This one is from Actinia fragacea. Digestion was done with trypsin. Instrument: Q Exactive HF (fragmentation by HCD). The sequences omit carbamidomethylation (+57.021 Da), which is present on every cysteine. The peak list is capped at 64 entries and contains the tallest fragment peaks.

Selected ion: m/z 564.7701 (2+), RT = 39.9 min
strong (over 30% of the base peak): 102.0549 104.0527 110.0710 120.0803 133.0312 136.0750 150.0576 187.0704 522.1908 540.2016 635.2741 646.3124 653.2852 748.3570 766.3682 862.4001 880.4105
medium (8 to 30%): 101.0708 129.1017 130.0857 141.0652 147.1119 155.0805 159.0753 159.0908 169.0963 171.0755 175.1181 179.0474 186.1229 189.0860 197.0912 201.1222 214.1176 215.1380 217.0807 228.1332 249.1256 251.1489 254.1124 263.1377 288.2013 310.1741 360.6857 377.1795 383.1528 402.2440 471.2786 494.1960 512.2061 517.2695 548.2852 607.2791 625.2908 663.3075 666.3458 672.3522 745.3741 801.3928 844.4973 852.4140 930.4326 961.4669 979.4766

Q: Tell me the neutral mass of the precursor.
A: 1127.526 Da, calculated as (m/z − 1.00728) × 2.

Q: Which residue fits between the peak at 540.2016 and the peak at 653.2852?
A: Spacing 113.0836 -> leucine or isoleucine (L/I), residue mass 113.0841.

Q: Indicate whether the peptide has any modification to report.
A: Nope.

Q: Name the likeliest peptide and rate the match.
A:
1. ESGEHIINVM: 0.99

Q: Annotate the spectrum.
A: a1 at 102.0549; imm. M at 104.0527; imm. H at 110.0710; y1 at 150.0576; internal GE-CO at 159.0753; internal NV-CO at 186.1229; internal GE at 187.0704; a2 at 189.0860; internal NV at 214.1176; b2 at 217.0807; internal IN at 228.1332; y2 at 249.1256; internal HI at 251.1489; a5 at 512.2061; b5-H2O at 522.1908; b5 at 540.2016; a6 at 625.2908; b6-H2O at 635.2741; b6 at 653.2852; b7-H2O at 748.3570; b7 at 766.3682; a8 at 852.4140; b8-H2O at 862.4001; b8 at 880.4105; b9-H2O at 961.4669; b9 at 979.4766

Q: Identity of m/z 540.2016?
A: m/z 540.2016, ion b5, the first 5 residues (ESGEH), charge 1+.